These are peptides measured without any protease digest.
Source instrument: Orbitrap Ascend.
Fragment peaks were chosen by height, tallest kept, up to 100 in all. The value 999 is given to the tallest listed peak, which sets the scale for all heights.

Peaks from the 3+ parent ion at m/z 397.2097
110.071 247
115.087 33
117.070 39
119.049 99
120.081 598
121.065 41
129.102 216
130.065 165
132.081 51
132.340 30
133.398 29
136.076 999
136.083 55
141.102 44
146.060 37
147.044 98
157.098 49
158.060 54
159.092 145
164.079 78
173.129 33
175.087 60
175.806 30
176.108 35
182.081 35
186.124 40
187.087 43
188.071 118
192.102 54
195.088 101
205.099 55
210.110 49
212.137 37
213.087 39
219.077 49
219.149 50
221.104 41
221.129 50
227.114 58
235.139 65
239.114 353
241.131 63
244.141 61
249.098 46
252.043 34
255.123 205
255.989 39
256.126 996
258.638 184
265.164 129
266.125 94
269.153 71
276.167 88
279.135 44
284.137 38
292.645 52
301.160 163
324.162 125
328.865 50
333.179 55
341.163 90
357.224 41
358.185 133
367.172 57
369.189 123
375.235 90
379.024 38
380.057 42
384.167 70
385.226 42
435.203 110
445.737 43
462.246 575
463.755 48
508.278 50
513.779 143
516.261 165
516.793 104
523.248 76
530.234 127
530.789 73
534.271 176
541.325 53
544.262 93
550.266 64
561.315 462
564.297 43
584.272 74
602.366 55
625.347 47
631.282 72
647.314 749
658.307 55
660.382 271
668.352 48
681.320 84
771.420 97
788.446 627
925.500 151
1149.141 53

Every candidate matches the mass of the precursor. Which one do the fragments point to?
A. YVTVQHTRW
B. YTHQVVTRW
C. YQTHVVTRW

Result: B, YTHQVVTRW.

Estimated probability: 99%
Peaks accounted for: immonium Y (136.076) | y6 (788.446) | y3 (462.246) | y4 (561.315) | y5 (660.382) | immonium H (110.071) | y7 (925.500) | immonium W (159.092) | y8++ (513.779) | b4 (530.234) | y6-NH3 (771.420) | b3-H2O (384.167) | int(THQ) (367.172) | y1 (205.099) | y1-H2O (187.087) | int(VTR) (357.224)